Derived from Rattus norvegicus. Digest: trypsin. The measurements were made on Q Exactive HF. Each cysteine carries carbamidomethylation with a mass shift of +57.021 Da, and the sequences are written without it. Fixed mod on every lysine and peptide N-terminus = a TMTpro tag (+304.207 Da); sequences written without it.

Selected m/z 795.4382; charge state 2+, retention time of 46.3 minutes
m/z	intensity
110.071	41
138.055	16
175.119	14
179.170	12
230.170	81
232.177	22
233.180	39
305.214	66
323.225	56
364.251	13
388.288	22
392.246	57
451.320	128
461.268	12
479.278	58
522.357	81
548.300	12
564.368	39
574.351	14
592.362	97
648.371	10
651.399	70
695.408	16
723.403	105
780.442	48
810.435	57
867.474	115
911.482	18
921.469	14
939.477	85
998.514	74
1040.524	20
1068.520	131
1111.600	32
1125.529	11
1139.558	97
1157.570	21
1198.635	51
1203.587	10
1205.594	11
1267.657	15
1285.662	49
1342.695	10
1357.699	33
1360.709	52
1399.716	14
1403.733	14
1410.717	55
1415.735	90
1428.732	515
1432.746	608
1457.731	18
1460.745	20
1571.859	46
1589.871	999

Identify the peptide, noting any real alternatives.
SSLMSEEAK (confidence 0.99)

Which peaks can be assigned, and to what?
305.21 cleaved tag; 364.25 a1+; 392.25 b1+; 451.32 y1+; 461.27 b2-H2O+; 479.28 b2+; 522.36 y2+; 564.37 a3+; 574.35 b3-H2O+; 592.36 b3+; 651.40 y3+; 695.41 a4+; 723.40 b4+; 780.44 y4+; 810.44 b5+; 867.47 y5+; 911.48 a6+; 921.47 b6-H2O+; 939.48 b6+; 998.51 y6+; 1040.52 a7+; 1068.52 b7+; 1111.60 y7+; 1139.56 b8+; 1198.64 y8+; 1589.87 precursor+

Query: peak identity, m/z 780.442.
Peak at m/z 780.442, assigned y4+: the last 4 residues (EEAK), charge 1+.

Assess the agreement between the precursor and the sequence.
Compared with the calculated m/z (795.4387), the error amounts to -0.6 ppm.

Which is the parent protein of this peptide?
Syntaxin-8 (Stx8, Q9Z2Q7), residues 109 to 117.

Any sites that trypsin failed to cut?
No missed cleavages.